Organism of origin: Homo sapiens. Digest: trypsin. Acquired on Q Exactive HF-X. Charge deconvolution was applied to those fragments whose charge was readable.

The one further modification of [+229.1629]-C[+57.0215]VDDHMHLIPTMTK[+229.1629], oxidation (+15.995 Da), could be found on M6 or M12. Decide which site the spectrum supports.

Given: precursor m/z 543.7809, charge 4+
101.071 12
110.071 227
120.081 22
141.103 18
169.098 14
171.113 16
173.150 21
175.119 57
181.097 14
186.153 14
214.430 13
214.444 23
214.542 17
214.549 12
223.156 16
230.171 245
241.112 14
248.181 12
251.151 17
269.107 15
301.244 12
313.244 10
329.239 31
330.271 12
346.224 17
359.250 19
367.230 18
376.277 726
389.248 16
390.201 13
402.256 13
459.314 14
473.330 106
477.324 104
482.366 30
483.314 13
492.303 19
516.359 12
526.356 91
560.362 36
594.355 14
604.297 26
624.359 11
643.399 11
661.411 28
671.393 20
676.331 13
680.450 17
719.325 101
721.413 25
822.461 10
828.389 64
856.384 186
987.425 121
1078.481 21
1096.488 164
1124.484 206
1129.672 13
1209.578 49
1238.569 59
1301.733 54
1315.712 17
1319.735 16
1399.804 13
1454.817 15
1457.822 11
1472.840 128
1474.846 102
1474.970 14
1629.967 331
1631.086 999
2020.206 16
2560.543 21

M12 carries the modification: [+229.1629]-C[+57.0215]VDDHMHLIPTM[+15.9949]TK[+229.1629]. Ion evidence (y3 at 624.359, b6 at 987.425 and b7 at 1124.484) fits M12, not M6.

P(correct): 98%
Peak assignments: 376.277 y1 | 230.171 intact tag | 110.071 Imm-H | 1124.484 b7 | 856.384 b5 | 1096.488 a7 | 987.425 b6 | 477.324 y2 | 719.325 b4 | 828.389 a5 | 560.362 y3-CH4SO | 661.411 y4-CH4SO | 604.297 b3 | 359.250 y1-NH3 | 459.314 y2-H2O | 390.201 b1 | 624.359 y3 | 822.461 y5